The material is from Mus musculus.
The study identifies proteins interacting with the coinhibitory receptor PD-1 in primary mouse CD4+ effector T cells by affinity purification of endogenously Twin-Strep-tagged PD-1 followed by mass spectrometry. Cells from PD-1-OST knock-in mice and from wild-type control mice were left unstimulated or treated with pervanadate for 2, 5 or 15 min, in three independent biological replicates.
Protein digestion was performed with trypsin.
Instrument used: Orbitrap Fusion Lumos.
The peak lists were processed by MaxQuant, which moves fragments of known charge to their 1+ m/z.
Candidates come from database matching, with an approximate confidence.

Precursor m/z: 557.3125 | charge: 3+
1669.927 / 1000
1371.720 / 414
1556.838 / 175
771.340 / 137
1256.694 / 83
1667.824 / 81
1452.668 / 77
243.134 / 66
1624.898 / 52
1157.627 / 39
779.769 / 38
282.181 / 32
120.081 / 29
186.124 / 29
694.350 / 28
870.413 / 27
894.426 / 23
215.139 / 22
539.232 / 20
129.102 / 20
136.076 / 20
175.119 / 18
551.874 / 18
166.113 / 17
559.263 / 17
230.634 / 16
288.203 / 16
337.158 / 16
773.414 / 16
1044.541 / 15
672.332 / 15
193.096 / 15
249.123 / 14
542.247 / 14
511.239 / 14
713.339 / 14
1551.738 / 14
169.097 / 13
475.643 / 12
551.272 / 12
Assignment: LK[Carbamidomethyl]DVLLQVEDERR - 60%; [Carbamidomethyl]-LKDVLLQVEDERR - 30%
The site of the modification is ambiguous.
Source protein: Myosin-9 (Myh9, Q8VDD5)
Position in protein: 1844-1856
Measured neutral mass: 1668.916 Da
Interpreted peaks (best match): 166.113: y2^2+, 175.119: y1, 230.634: y3^2+, 282.181: b2-NH3, 1044.541: y8, 1157.627: y9, 1256.694: y10, 1371.720: y11, 1556.838: y12, 1669.927: prec